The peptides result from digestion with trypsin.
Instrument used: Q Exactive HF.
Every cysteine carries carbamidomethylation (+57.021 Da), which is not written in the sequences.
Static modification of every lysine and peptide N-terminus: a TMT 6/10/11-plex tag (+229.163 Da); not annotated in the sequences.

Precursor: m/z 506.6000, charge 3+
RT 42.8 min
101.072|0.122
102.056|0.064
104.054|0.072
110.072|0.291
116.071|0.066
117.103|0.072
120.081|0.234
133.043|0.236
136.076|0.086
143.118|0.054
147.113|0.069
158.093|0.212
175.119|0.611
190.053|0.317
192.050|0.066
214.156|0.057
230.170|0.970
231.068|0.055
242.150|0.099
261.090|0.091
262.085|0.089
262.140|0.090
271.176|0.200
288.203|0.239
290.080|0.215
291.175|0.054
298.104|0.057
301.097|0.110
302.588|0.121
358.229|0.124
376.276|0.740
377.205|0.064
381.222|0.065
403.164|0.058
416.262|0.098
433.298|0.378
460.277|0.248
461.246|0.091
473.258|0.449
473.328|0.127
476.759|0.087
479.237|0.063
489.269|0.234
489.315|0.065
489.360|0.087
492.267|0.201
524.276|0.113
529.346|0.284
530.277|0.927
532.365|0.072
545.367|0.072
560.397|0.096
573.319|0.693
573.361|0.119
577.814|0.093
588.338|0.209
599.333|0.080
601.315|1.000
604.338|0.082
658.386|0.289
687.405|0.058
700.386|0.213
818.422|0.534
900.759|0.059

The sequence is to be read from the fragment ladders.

Neutral mass 1516.778 Da (precursor m/z 506.6000, 3+).

The y series is read from the C-terminus and starts from water plus a proton (19.018):
y1 175.119: +156.101 = R
y2 288.203: +113.084 = L/I
y3 416.262: +128.059 = Q
y4 529.346: +113.084 = L/I
y5 658.386: +129.040 = E
y6 818.422: +160.036 = C(+57.02)
Last y -> MH+ (whole peptide): 699.36 = residues not identified by this step

b series, read from the N-terminus, beginning at a proton (1.007):
b1 358.229: +357.222 = Q with the terminal +229.16
b2 473.258: +115.029 = D
b3 530.277: +57.019 = G
b4 601.315: +71.038 = A
b5 700.386: +99.071 = V

The matched peptide is QDGAVCELQIR, calculated mass 1516.787 Da. The steps do not tell L from I, so the letters chosen there are not shown by the ladders.

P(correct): 0.90
Peak labels: {"y1+ +R": 175.12, "y2+ +I": 288.20, "y3+ +Q": 416.26, "y4+ +L": 529.35, "y5+ +E": 658.39, "y6+ +C": 818.42, "b1+ +Q": 358.23, "b2+ +D": 473.26, "b3+ +G": 530.28, "b4+ +A": 601.32, "b5+ +V": 700.39, "y1-NH3+": 158.09, "y2-NH3+": 271.18, "a4+": 573.32, "internal CEL": 403.16, "immonium Q": 101.07, "immonium E": 102.06, "immonium C(cam)": 133.04, "cleaved tag": 230.17}